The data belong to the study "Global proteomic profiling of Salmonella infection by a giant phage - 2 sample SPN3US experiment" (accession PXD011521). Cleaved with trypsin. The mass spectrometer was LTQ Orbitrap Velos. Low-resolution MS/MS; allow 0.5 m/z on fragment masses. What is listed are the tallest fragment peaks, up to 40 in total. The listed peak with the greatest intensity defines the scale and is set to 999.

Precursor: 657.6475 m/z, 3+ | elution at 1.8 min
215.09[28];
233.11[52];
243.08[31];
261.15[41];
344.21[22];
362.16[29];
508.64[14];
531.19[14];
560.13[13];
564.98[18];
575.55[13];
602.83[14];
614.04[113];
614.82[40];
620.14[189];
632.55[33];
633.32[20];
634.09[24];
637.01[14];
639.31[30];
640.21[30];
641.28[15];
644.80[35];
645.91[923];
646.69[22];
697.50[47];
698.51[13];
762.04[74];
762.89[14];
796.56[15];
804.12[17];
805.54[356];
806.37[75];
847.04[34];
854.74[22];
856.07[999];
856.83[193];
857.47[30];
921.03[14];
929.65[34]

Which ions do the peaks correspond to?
[(697.50, "y11++"), (762.04, "y12++"), (805.54, "y13++"), (856.07, "y14++"), (929.65, "y15++"), (261.15, "b2"), (362.16, "b3"), (847.04, "y14-H2O++"), (614.04, "y15-H2O+++"), (243.08, "b2-H2O"), (233.11, "a2"), (620.14, "b10++ or y15+++")]

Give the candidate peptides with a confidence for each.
{"[Acetyl]-AFTSEEFTHFLEELTK": "probable, 85%"}

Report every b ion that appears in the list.
b2 and b3.

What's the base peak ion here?
m/z 856.07 is assigned as y14++, that is, the last 14 residues (TSEEFTHFLEELTK), charge 2+.

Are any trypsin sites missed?
None present.